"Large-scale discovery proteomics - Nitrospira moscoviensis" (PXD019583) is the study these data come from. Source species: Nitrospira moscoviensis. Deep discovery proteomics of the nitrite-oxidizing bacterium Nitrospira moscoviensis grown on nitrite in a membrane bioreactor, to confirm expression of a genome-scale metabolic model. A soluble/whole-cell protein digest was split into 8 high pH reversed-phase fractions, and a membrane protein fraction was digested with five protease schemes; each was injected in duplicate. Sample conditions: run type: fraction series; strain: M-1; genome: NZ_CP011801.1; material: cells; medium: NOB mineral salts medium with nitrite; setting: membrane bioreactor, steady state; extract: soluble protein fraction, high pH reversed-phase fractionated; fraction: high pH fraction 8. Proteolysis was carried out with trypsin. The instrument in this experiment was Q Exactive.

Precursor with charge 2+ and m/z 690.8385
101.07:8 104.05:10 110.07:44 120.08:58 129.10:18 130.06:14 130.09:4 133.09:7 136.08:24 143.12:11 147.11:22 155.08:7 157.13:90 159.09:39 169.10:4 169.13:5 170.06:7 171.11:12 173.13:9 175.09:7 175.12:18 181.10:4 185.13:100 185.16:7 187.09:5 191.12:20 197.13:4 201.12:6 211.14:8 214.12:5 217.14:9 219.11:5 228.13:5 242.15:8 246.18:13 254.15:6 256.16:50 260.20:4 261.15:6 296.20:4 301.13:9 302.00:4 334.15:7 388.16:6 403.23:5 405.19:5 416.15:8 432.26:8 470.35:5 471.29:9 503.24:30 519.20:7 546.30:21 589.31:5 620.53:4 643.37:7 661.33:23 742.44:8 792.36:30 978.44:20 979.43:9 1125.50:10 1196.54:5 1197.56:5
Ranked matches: {"ALAFWMDGGWVK": "99%"}
Molecular formula: C67H93N15O15S
Theoretical neutral mass: 1379.6696 Da
Precursor error: -5.2 ppm
Source protein: DNA-binding protein Fis / transcriptional regulator, Fis family (NITMOv2_0458, A0A0K2G7P6)
Peak labels:
- immonium M, 104.05
- immonium F, 120.08
- y1-H2O, 129.10
- y1-NH3, 130.09
- y1, 147.11
- a2, 157.13
- immonium W, 159.09
- b2, 185.13
- AF-CO internal, 191.12
- AF internal, 219.11
- y2, 246.18
- b3, 256.16
- GGW internal, 301.13
- FW internal, 334.15
- b4, 403.23
- AFW internal, 405.19
- DGGW internal, 416.15
- y3, 432.26
- y5, 546.30
- b5, 589.31
- y6, 661.33
- y7, 792.36
- y8, 978.44
- y9, 1125.50
- y10, 1196.54